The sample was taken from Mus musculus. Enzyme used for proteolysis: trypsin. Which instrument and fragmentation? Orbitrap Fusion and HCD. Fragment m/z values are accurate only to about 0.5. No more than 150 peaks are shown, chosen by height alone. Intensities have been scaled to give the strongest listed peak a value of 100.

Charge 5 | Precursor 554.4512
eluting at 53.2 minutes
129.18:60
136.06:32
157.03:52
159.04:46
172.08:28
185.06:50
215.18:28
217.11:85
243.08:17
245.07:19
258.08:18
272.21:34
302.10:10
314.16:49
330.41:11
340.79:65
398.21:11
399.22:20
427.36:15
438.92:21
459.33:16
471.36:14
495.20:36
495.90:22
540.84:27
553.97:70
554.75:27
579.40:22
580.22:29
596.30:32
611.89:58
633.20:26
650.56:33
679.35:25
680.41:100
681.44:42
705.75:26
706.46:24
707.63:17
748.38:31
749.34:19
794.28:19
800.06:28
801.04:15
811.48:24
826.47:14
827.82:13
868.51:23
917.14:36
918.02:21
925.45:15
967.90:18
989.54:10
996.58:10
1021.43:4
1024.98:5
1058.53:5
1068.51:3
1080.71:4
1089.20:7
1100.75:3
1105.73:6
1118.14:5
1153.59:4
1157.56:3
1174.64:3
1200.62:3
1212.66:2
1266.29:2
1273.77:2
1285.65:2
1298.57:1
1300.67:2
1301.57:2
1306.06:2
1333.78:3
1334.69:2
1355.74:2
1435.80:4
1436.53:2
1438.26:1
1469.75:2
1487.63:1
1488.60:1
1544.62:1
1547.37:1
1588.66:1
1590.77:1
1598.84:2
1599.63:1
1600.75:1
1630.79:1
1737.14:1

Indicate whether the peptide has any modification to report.
No, there is none to report.

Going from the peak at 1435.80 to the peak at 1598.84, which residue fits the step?
Observed difference: 163.04. Matching residue: tyrosine (Y). Residue mass: 163.06.

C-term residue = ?
Residue: arginine (R).

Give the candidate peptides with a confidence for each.
MLSDSGMITPHYEDSDLKDFSHSR
Confidence: very high, 99%
Next best: none close

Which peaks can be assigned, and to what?
136.06 = imm(Y), 157.03 = y1-H2O, 217.11 = a2, 245.07 = b2, 314.16 = b3-H2O, 399.22 = y3, 438.92 = y7++, 495.20 = y8++, 579.40 = y14+++, 596.30 = y10++, 611.89 = y15+++, 633.20 = y5, 748.38 = y6, 749.34 = y6 isotope, 800.06 = y13++, 868.51 = y14++, 917.14 = y15++, 967.90 = y16++, 989.54 = y8, 1068.51 = b19++, 1080.71 = y18-H2O++, 1118.14 = y19++, 1174.64 = y10-NH3, 1333.78 = b12, 1334.69 = b12 isotope, 1435.80 = y12, 1598.84 = y13

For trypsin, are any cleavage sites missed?
1 altogether: after K18.

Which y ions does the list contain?
y3, y5, y6, y7, y8, y10, y12, y13, y14, y15, y16 and y19.

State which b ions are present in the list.
b2, b12 and b19.

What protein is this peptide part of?
Diacylglycerol kinase iota (Dgki, D3YWQ0), residues 879 to 902.